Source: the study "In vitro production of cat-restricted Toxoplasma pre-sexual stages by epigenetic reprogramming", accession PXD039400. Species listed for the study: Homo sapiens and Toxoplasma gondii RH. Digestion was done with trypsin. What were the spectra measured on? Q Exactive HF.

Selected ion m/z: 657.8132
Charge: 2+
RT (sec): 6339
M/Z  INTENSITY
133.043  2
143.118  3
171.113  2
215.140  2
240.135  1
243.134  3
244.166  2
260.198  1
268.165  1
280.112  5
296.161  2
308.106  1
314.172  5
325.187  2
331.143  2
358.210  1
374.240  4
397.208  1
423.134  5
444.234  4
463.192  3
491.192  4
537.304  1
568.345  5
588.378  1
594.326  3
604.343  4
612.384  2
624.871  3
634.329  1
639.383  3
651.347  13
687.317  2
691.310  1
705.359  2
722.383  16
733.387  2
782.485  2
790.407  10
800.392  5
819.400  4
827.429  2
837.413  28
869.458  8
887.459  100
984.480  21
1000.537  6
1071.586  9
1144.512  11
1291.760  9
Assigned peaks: 837.413: y8; 984.480: y9; 722.383: y7; 651.347: y6; 1144.512: y10; 423.134: internal C[Carbamidomethyl]FD; 819.400: y8-H2O; 374.240: y3; 594.326: y5; 143.118: a2; 133.043: imm. C(cam); 331.143: b3; 705.359: y7-NH3; 171.113: b2; 537.304: y4; 260.198: y2
Ranked matches:
1. GIC[Carbamidomethyl]FDAGGYNLK (99%)
PTMs: carbamidomethylation on C3
Formula: C58H87N15O18S
Precursor mass error: +3.4 ppm
Matched intensity: 36%
Backbone bonds with an ion: 9 of 11
Observed mass: 1313.612 Da
Order not shown by the fragments: G1-I2, L11-K12